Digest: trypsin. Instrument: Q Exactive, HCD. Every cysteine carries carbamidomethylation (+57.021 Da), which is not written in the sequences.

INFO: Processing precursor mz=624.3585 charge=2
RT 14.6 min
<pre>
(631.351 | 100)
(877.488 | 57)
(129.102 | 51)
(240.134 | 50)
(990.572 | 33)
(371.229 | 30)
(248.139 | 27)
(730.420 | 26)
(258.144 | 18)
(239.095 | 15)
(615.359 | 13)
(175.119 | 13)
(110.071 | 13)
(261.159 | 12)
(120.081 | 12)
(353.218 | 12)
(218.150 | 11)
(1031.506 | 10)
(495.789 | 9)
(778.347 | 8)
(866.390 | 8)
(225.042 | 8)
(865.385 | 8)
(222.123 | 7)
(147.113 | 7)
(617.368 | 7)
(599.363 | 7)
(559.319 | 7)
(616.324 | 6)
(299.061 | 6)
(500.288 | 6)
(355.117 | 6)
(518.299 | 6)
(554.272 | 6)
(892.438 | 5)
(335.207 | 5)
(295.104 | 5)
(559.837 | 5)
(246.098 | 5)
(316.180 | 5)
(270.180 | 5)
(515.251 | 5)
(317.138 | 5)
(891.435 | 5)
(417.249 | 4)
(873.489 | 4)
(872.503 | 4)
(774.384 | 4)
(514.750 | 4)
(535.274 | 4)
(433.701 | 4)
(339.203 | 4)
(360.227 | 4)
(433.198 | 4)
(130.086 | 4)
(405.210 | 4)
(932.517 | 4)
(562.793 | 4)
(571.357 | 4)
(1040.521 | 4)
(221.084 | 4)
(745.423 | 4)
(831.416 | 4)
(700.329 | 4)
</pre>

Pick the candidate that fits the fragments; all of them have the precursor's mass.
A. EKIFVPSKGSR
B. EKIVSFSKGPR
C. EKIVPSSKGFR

A, which is EKIFVPSKGSR. Totals of matched b and y ions: 12 for A, 7 for B and 7 for C.

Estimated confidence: firm, 99%
Fragment annotation: 631.351 y6; 877.488 y8; 240.134 b2-H2O; 990.572 y9; 371.229 b3; 730.420 y7; 258.144 b2; 615.359 p-H2O++; 175.119 y1; 261.159 internal IF; 120.081 immonium F; 353.218 b3-H2O; 495.789 y9++; 617.368 b5; 500.288 b4-H2O; 518.299 b4; 559.837 y10++; 316.180 y6++; 360.227 internal IFV